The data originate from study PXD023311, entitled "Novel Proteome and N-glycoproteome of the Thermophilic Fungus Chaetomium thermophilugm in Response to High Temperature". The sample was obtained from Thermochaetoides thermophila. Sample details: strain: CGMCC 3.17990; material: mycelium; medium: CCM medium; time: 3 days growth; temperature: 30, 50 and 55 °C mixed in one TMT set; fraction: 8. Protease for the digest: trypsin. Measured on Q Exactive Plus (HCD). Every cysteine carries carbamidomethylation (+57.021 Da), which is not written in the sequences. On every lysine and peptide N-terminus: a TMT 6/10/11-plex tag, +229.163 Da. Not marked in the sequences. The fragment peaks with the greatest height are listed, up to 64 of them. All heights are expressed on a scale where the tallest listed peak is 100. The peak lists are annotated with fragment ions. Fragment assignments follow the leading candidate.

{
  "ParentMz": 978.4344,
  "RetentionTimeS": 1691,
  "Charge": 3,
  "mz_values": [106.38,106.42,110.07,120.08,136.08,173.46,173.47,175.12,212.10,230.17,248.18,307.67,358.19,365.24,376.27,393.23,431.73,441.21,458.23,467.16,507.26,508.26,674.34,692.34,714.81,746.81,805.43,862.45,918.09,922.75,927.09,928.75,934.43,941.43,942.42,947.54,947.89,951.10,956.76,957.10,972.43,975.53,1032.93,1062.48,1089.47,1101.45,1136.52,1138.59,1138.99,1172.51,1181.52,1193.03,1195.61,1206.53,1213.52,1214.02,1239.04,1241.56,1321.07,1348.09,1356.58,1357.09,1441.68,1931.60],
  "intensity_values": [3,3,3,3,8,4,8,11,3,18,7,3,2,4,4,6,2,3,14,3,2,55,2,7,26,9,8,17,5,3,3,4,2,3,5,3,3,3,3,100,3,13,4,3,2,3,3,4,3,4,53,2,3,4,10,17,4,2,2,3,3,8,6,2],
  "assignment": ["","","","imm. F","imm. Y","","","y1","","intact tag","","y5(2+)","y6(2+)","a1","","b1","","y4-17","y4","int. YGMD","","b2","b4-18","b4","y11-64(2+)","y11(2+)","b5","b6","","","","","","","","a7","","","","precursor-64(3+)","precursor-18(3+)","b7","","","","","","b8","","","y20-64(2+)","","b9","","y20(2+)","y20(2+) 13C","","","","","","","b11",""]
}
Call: YDPSIGIYGMDFYCCM[Oxidation]TRPGER
Match probability: 99%
Other candidates: none
Modified residues: oxidation on M16
Elemental formula: C124[13C]4H190N31[15N]O39S4
Error: -1.4 ppm
Share of listed intensity explained: 76%
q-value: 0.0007
Protein match: Large ribosomal subunit protein uL5 (HT_0072970, G0SHQ2)
Residues: 117-138
Organism: Chaetomium thermophilum
Observed mass: 2932.281 Da